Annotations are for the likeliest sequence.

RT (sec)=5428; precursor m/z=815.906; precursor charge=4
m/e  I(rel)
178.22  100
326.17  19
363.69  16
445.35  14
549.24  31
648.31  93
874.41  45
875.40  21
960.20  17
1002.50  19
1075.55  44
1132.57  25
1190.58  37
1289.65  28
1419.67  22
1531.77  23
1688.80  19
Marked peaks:
- y8, 1075.55
- y9 +D, 1190.58
- y10 +V, 1289.65
- y12 +IE, 1531.77
- b4, 549.24
- b5 +V, 648.31
- b7 +PE, 874.41
Match: RDNYVPEVSALDQEIIEVDPDTK(+114.04)EMLK
Confidence in the match: fairly confident, 85%
Also possible: something else [doubtful, 15%]
Modified residues: a diglycine remnant of ubiquitin on K23; Molecular formula: C140H226N36O51S; Intensity explained: 53%; Cleavages seen: 7 of 26; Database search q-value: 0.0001; Taxon: Homo sapiens; Order not fixed by the main ion series: R1-Y4, P6-E7, V8-I15, I16-E17, P20-K27

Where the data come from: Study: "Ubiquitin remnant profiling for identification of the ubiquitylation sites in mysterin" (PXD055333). The sample was obtained from Homo sapiens. Sample conditions: strain: HEK293T; material: cells; extract: K-ε-GG ubiquitin remnant peptide enrichment. Protease used: trypsin. Mass spectrometer Orbitrap Fusion Lumos, fragmentation HCD.